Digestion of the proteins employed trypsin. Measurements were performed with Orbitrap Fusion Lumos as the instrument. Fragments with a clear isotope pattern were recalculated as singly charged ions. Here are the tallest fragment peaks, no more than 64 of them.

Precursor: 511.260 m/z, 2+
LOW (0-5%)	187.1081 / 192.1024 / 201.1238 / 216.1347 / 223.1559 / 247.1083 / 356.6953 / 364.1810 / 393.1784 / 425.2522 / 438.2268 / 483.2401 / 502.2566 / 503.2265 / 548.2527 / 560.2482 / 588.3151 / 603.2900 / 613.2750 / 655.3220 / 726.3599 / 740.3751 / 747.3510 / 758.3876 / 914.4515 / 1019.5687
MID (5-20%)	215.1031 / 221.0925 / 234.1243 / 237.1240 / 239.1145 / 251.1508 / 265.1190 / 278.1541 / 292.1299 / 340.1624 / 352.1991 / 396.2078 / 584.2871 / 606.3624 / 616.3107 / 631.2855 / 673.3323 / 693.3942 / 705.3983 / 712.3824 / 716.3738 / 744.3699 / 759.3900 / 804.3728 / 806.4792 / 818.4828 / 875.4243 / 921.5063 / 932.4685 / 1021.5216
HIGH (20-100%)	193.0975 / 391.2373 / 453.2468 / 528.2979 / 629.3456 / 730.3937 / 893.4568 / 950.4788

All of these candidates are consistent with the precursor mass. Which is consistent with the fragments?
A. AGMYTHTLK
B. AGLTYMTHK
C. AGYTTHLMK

Best fit: C
b and y ions matched in the spectrum: 3 for A, 4 for B and 11 for C.

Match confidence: 99%
Identified fragments:
mz,ion
193.10,int. GY-CO
221.09,int. GY
223.16,int. HL-CO
237.12,int. YT-CO
239.11,int. TH
247.11,int. YT-H2O
251.15,int. HL
265.12,int. YT
278.15,y(2)
292.13,b(3)
340.16,int. TTH
352.20,int. THL
356.70,y(6)-H2O(2+)
391.24,y(3)
393.18,b(4)
438.23,y(7)-H2O(2+)
453.25,int. TTHL
483.24,int. THLM
502.26,precursor-H2O(2+)
503.23,int. YTTH
528.30,y(4)
603.29,a(6)
613.28,b(6)-H2O
629.35,y(5)
631.29,b(6)
712.38,y(6)-H2O
716.37,a(7)
726.36,b(7)-H2O
730.39,y(6)
744.37,b(7)
893.46,y(7)
932.47,y(8)-H2O
950.48,y(8)
1021.52,precursor